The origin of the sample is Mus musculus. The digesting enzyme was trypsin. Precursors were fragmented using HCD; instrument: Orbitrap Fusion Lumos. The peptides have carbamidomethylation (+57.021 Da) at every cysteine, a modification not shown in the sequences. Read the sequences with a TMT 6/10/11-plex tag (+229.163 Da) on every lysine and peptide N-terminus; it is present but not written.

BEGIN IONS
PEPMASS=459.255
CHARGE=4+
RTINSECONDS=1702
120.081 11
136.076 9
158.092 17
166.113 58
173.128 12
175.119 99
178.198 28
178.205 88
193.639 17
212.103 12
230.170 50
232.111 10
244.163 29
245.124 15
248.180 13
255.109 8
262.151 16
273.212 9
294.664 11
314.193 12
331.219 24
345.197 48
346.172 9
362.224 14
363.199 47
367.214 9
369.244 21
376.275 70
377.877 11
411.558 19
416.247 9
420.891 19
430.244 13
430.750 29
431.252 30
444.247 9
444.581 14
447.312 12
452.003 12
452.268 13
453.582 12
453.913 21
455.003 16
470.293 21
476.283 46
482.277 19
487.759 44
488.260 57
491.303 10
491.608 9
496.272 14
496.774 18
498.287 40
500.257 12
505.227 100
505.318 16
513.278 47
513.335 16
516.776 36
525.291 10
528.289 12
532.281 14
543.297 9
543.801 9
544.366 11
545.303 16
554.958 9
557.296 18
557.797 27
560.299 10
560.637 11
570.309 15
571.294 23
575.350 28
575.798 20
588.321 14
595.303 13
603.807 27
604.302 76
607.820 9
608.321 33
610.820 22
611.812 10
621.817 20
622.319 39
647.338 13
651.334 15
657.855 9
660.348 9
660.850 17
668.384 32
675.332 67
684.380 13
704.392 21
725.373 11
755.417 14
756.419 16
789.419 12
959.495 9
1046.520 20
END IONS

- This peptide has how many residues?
  Number of residues: 14.

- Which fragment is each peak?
  175.119 is y1 +R; 262.151 is y2 +S; 363.199 is y3 +T; 476.283 is y4 +L; 575.350 is y5 +V; 704.392 is y6 +E; 430.750 is y7++ +R; 488.260 is y8++ +D; 603.807 is y11++ +GSS; 660.348 is y12++ +I; 193.639 is b1++ +R; 430.244 is b6++; 487.759 is b7++ +D; 453.582 is b10+++ +REV; 158.092 is y1-NH3; 245.124 is y2-NH3; 346.172 is y3-NH3; 498.287 is b2-NH3; 755.417 is b5-NH3; 557.296 is b8-NH3++; 621.817 is b9-NH3++; 230.170 is tag ion; 431.252 is y7++ isotope

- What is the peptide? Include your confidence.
  #1 REIGSSDREVLTSR 0.99

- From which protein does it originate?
  Polyribonucleotide nucleotidyltransferase 1, mitochondrial (Pnpt1, Q8K1R3), residues 119 to 132.